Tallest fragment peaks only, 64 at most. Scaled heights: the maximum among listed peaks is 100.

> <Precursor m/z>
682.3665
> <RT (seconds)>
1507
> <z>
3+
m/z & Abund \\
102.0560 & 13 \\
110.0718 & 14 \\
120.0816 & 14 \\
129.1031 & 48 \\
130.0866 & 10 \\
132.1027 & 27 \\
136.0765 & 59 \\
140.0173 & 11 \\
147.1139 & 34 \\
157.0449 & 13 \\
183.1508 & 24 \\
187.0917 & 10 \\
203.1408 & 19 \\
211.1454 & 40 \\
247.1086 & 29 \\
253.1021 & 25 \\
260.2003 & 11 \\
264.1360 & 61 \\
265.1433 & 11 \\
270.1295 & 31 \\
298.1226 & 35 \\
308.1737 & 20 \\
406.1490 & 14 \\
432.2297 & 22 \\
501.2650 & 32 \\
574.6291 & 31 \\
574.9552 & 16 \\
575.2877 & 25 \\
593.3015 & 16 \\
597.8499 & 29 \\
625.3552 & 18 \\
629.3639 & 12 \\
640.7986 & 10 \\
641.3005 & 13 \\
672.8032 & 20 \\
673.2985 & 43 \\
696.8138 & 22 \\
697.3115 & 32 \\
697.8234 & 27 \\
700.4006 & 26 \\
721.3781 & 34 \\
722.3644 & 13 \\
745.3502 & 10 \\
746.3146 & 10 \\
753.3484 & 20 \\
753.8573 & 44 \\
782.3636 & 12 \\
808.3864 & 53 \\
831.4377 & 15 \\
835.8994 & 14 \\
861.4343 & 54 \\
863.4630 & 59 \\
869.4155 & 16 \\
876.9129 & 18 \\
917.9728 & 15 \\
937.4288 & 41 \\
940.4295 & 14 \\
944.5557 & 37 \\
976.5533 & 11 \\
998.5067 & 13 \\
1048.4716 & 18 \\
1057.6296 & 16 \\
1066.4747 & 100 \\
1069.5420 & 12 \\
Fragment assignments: 147.1139: y1, 501.2650: y5, 629.3639: y6, 700.4006: y7, 863.4630: y8, 432.2297: y8^2+, 976.5533: y9, 861.4343: y16^2+, 917.9728: y17^2+, 211.1454: b2, 721.3781: b7, 998.5067: b9, 1069.5420: b10, 129.1031: y1-H2O, 130.0866: y1-NH3, 183.1508: a2, 136.0765: Imm-Y
Match: LPLPQGDYNAIYAKPDAAK, 99%
Mods: none
Elemental formula: C94H145N23O28
Calculated monoisotopic mass: 2044.0629 Da
Matched intensity: 31%
Backbone bonds with an ion: 10 of 18
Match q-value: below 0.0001
Protein: Sensory/regulatory protein RpfC (C3Y92_01435, A0A4V0YQE0)
Location: 647-665
Order not fixed by the main ion series: L1-P2, P4-D7, Y8-N9, P15-A18

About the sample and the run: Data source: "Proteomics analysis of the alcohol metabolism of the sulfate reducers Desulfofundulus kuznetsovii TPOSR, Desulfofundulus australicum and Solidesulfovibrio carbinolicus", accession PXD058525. Sample details: material: cells; genotype: wild type; treatment: electron donor: ethanol; dose: 20 mM; medium: sulfate basal medium with cobalt and vitamin B12; time: mid-exponential phase. The peptides come from proteins digested with trypsin. The spectra come from Orbitrap Exploris 480, and fragmentation was by HCD.